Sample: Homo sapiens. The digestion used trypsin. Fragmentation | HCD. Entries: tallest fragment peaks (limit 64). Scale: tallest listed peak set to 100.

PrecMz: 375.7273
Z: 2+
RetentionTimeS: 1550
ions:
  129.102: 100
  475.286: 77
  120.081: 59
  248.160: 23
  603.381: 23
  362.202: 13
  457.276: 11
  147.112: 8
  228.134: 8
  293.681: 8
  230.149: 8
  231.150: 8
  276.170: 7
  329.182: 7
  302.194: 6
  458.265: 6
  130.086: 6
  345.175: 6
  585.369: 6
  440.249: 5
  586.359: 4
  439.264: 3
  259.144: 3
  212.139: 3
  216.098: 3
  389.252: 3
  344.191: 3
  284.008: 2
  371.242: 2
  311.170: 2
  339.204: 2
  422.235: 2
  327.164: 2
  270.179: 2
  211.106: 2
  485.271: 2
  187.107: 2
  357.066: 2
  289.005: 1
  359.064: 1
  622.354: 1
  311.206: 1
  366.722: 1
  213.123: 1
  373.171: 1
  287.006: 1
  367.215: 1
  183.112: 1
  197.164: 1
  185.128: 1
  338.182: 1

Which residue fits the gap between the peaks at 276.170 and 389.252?
That is a gap of 113.082, so it matches leucine or isoleucine (L/I) (residue mass 113.084).

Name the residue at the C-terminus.
Lysine, i.e. K.

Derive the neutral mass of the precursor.
The m/z less the proton mass (1.00728), all multiplied by 2, is 749.440 Da.

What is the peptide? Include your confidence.
FKLNTK
ID confidence: secure, 99%

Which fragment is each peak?
120.081: imm F; 129.102: y1-H2O+; 130.086: y1-NH3+; 147.112: y1+; 216.098: internal NT; 228.134: internal LN; 230.149: y2-H2O+; 248.160: y2+; 259.144: b2-NH3+; 276.170: b2+; 293.681: y5-NH3++; 302.194: y5++; 311.170: internal LNT-H2O; 329.182: internal LNT; 344.191: y3-H2O+; 345.175: y3-NH3+; 362.202: y3+; 366.722: precursor-H2O++; 367.215: precursor-NH3++; 371.242: b3-H2O+; 389.252: b3+; 457.276: y4-H2O+; 475.286: y4+; 585.369: y5-H2O+; 586.359: y5-NH3+; 603.381: y5+

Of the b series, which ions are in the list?
b2 and b3.